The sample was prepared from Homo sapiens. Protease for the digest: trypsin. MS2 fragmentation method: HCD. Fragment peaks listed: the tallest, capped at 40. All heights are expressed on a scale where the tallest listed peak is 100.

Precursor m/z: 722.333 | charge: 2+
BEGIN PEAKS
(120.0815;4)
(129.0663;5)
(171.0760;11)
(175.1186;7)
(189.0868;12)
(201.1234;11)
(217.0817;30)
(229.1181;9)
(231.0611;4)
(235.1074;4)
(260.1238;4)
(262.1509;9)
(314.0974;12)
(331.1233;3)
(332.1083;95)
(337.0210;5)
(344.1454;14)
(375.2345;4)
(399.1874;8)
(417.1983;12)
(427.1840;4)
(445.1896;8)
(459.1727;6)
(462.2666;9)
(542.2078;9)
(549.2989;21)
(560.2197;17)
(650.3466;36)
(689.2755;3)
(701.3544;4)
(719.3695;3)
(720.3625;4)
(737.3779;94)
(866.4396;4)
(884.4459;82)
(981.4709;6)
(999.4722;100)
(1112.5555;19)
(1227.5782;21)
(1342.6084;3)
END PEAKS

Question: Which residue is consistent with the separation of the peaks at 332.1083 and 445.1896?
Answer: The residue matching the gap of 113.0813 is leucine or isoleucine (L/I), residue mass 113.0841.

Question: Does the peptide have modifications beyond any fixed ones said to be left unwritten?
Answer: Yes, list deamidation on N2.

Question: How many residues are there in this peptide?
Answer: It has 13 residues.

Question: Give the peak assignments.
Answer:
175.12 y1
262.15 y2
375.23 y3
462.27 y4
549.30 y5
650.35 y6
737.38 y7
884.45 y8
999.47 y9
1112.56 y10
1227.58 y11
1342.61 y12
217.08 b2
332.11 b3
445.19 b4
560.22 b5
719.37 y7-H2O
866.44 y8-H2O
981.47 y9-H2O
314.10 b3-H2O
427.18 b4-H2O
542.21 b5-H2O
689.28 b6-H2O
189.09 a2
417.20 a4
201.12 int SL
229.12 int DL
231.06 int N[Deamidated]D
235.11 int FS
344.15 int N[Deamidated]DL
459.17 int N[Deamidated]DLD
120.08 imm. F

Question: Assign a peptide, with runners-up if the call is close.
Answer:
* TN[Deamidated]DLDFSTSSLSR (confidence 99%)

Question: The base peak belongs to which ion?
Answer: Peak m/z 999.4722 -> y9: the last 9 residues (DFSTSSLSR), charge 1+.

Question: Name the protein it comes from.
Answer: Zinc finger MYM-type protein 5 (ZMYM5, Q9UJ78), residues 150 to 162.

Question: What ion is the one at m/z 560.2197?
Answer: The ion at m/z 560.2197 is b5, corresponding to the first 5 residues (TNDLD), charge 1+.

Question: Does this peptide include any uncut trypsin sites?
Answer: No missed sites.